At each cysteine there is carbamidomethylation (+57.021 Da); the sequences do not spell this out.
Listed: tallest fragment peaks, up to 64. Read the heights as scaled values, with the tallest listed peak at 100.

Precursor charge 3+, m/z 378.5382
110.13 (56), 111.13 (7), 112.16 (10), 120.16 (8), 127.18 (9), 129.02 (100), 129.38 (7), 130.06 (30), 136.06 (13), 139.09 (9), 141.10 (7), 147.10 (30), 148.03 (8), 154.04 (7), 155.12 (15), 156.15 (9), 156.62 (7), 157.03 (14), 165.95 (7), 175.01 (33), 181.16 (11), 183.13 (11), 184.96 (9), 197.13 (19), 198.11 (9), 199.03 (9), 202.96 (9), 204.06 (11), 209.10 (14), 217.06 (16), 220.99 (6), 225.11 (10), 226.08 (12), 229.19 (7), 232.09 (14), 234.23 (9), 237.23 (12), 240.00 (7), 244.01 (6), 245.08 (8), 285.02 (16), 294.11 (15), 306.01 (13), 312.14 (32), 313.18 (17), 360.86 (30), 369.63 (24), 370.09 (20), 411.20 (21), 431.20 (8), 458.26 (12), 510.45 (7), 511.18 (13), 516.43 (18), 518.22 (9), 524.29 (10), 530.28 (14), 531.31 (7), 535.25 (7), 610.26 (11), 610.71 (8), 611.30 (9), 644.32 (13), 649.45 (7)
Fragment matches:
175.01 y1
312.14 y2
156.62 y2++
411.20 y3
524.29 y4
237.23 b2
610.26 b5
209.10 a2
110.13 immonium H
Putative IDs: {"VHCVNLVHR": 0.99}
Elemental formula: C48H80N18O12S | Theoretical neutral mass: 1132.5924 Da | Share of listed intensity explained: 21% | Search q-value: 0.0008 | Observed mass: 1132.593 Da

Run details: Taxon: Arabidopsis thaliana. Protein cleavage by trypsin. What were the spectra measured on? Orbitrap Fusion. Fragments were measured at unit resolution, so match them within 0.5 m/z.